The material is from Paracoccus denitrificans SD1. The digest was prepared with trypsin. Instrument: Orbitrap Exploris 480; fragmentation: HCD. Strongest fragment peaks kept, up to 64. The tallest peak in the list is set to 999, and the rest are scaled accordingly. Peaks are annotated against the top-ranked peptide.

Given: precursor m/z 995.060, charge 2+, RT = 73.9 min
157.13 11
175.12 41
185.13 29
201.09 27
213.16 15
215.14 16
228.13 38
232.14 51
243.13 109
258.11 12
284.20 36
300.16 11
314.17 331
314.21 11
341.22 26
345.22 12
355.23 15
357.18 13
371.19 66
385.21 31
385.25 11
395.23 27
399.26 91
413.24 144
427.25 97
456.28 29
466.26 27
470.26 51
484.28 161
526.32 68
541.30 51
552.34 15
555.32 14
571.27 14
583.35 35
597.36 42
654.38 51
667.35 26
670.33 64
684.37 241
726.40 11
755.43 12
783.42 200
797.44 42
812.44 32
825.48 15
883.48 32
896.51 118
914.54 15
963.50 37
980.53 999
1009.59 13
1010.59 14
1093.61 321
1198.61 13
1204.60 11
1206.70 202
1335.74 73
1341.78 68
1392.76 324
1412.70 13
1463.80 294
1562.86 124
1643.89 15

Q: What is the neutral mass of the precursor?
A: 1988.105 Da, the result of (m/z minus 1.00728) times 2.

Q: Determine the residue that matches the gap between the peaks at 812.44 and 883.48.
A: Taking the difference yields 71.04, in agreement with alanine (A), residue mass 71.04.

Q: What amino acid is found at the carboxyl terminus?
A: Residue: arginine (R).

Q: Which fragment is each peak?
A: 980.53 (y9); 314.17 (b3); 1392.76 (y13); 1093.61 (y10); 1463.80 (y14); 684.37 (y6); 1206.70 (y11); 783.42 (b8); 413.24 (int. EAIV); 1562.86 (y15); 896.51 (b9); 243.13 (b2); 427.25 (b4); 399.26 (a4); 1335.74 (y12); 526.32 (b5); 371.19 (int. AGEI); 232.14 (y2); 654.38 (b7); 597.36 (b6); 175.12 (y1); 228.13 (int. NI); 963.50 (y9-17); 284.20 (int. AIV); 812.44 (y7); 883.48 (y8); 185.13 (int. AI); 201.09 (int. EA); 341.22 (int. IVAG); 667.35 (y6-17); 215.14 (a2); 213.16 (int. IV); 355.23 (int. AIVA); 1010.59 (b10 isotope); 1009.59 (b10); 357.18 (int. VAGE); 755.43 (a8); 345.22 (y3); 258.11 (int. AGE); 300.16 (int. GEI); 157.13 (int. AI-28)

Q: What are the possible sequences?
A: IEAIVAGEIIPAQPQNIGR (prob. 99%)

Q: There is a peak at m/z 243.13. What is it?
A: Identity of m/z 243.13: b2 - the first 2 residues (IE), charge 1+.

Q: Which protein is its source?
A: Phosphoglucosamine mutase (glmM, A1AZG3), residues 130 to 148.

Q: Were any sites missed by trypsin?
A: None present.

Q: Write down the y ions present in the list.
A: y1, y2, y3, y6, y7, y8, y9, y10, y11, y12, y13, y14 and y15.